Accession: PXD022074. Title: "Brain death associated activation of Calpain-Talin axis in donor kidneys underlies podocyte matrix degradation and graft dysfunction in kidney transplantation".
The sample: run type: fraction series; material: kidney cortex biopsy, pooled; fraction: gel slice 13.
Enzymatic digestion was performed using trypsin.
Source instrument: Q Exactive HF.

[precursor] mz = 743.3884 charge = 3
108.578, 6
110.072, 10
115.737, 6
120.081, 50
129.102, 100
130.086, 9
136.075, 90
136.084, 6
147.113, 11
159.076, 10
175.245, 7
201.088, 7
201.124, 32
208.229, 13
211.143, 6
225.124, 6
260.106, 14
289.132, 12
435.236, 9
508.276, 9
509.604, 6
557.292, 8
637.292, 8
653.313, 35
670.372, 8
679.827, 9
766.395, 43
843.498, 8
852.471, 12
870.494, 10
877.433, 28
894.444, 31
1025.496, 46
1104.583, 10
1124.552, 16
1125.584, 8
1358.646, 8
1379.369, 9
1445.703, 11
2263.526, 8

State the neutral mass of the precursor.
2227.143 Da, the result of (m/z minus 1.00728) times 3.

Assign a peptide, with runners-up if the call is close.
DLKEALISYAVMQISMC(+57.02)KK (confidence 99%)

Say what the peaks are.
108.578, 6 ?
110.072, 10 ?
115.737, 6 ?
120.081, 50 ?
129.102, 100 y1-H2O
130.086, 9 y1-NH3
136.075, 90 immonium Y
136.084, 6 ?
147.113, 11 y1
159.076, 10 ?
175.245, 7 ?
201.088, 7 int(EA)
201.124, 32 a2
208.229, 13 ?
211.143, 6 ?
225.124, 6 ?
260.106, 14 int(MQ)
289.132, 12 int(C(+57.02)K)
435.236, 9 y3
508.276, 9 b9-H2O²⁺
509.604, 6 ?
557.292, 8 b5
637.292, 8 ?
653.313, 35 y5
670.372, 8 b6
679.827, 9 y11²⁺
766.395, 43 y6
843.498, 8 ?
852.471, 12 b8-H2O
870.494, 10 b8
877.433, 28 y7-NH3
894.444, 31 y7
1025.496, 46 y8
1104.583, 10 b10
1124.552, 16 y9
1125.584, 8 ?
1358.646, 8 y11
1379.369, 9 ?
1445.703, 11 y12
2263.526, 8 ?

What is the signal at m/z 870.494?
The annotation at m/z 870.494 is b8, which stands for the first 8 residues (DLKEALIS), charge 1+.

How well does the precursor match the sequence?
The calculated m/z equals 743.3878; accordingly, the error equals +0.9 ppm.

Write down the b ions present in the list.
b5, b6, b8 and b10.

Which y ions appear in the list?
y1, y3, y5, y6, y7, y8, y9, y11 and y12.